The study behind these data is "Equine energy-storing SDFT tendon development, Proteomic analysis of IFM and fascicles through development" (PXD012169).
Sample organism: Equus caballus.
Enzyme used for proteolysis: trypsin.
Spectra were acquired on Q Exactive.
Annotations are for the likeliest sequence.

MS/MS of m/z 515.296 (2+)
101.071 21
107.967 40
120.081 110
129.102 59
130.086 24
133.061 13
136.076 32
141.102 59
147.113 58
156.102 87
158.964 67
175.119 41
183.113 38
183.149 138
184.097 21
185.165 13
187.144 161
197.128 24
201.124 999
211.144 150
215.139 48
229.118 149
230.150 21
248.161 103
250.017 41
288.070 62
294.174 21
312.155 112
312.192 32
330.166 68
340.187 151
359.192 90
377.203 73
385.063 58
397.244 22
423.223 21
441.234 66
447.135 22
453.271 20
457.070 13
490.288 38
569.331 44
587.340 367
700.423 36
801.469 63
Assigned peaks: 147.113 [y1+], 248.161 [y2+], 377.203 [y3+], 490.288 [y4+], 587.340 [y5+], 294.174 [y5++], 700.423 [y6+], 801.469 [y7+], 229.118 [b2+], 330.166 [b3+], 129.102 [y1-H2O+], 130.086 [y1-NH3+], 230.150 [y2-H2O+], 359.192 [y3-H2O+], 569.331 [y5-H2O+], 312.155 [b3-H2O+], 201.124 [a2+], 183.149 [internal LP-CO], 187.144 [internal IT-CO], 197.128 [internal IT-H2O], 211.144 [internal LP], 215.139 [internal IT], 312.192 [internal TLP], 340.187 [internal PLE], 441.234 [internal PLET], 453.271 [internal LPLE]
Top candidate: DITLPLETK
Confidence: 99%
Next best: none
Modified residues: none
Calculated monoisotopic mass: 1028.5754 Da
Bond coverage: 7 of 8
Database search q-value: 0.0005
Neutral mass: 1028.577 Da